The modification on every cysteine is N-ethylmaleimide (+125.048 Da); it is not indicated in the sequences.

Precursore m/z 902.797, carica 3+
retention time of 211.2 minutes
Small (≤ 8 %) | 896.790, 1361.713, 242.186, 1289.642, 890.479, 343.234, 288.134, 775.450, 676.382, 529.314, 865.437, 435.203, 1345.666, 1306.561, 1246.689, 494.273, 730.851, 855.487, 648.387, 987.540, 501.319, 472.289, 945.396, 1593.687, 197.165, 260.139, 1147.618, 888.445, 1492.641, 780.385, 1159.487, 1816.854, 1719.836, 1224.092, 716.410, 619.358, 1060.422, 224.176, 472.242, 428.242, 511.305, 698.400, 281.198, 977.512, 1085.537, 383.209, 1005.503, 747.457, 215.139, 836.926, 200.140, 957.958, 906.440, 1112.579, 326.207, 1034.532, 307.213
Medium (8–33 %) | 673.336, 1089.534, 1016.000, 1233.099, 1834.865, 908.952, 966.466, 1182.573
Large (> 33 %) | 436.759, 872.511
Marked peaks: [(215.14, "int LT"), (224.18, "b2-H2O"), (242.19, "b2"), (260.14, "int TW-CO"), (288.13, "int TW"), (326.21, "b3-NH3"), (343.23, "b3"), (428.24, "y7-NH3++"), (435.20, "int TWF"), (436.76, "y7++"), (472.29, "y4"), (494.27, "y8++"), (501.32, "a4"), (511.31, "b4-H2O"), (529.31, "b4"), (619.36, "y5"), (648.39, "a5"), (673.34, "y11++"), (676.38, "b5"), (698.40, "int PRFPTV"), (730.85, "y12++"), (747.46, "a6"), (775.45, "b6"), (780.39, "y13++"), (836.93, "y14++"), (855.49, "y7-NH3"), (865.44, "y15++"), (872.51, "y7"), (890.48, "b7"), (896.79, "prec-H2O+++"), (908.95, "y16++"), (957.96, "b17-NH3++"), (966.47, "b17++"), (977.51, "b8"), (987.54, "y8"), (1016.00, "y18++"), (1034.53, "b9"), (1085.54, "y9-NH3"), (1089.53, "y19++"), (1147.62, "b10"), (1182.57, "y20++"), (1224.09, "y21-H2O++"), (1233.10, "y21++"), (1246.69, "b11"), (1289.64, "y22++"), (1345.67, "y11"), (1361.71, "b12"), (1719.84, "b15"), (1816.85, "b16-H2O"), (1834.87, "b16")]
Call: KLTWFVDSGLVDGWDDPRFPTVR
Reliability: almost certain, 99%
PTMs: none | Theoretical neutral mass: 2705.3602 Da | Organism: Drosophila melanogaster | Measured neutral mass: 2705.369 Da

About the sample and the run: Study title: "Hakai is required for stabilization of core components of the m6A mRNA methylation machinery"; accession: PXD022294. Origin (species): Drosophila melanogaster. Sample details: strain: S2R+; material: cells; genotype: control knockdown (lacZ dsRNA). Proteins were subjected to digestion with trypsin. Setup: Q Exactive Plus, HCD.